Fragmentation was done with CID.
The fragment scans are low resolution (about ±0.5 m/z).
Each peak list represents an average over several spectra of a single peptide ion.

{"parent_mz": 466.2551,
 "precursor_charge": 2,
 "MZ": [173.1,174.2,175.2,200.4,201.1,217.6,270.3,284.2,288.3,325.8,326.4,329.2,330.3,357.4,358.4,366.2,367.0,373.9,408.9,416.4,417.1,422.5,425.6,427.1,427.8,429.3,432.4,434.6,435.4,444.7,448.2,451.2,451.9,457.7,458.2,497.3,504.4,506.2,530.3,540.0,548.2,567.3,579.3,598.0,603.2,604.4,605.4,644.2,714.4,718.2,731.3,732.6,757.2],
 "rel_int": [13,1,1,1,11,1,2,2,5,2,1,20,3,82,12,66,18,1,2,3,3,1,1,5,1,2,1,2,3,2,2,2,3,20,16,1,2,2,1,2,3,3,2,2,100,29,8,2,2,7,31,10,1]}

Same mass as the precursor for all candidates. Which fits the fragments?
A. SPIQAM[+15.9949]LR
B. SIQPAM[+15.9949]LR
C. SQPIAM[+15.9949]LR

The answer is B. Matched b and y ions by option: 9 for A, 13 for B and 9 for C.

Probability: 99%
Annotation:
a_2+: 173.1
b_2+: 201.1
y_2+: 288.3
b_3+: 329.2
y_6++: 366.2
y_3-H2O+: 417.1
y_3+: 435.4
precursor-NH3++: 458.2
y_5+: 603.2
b_6+: 644.2
y_6+: 731.3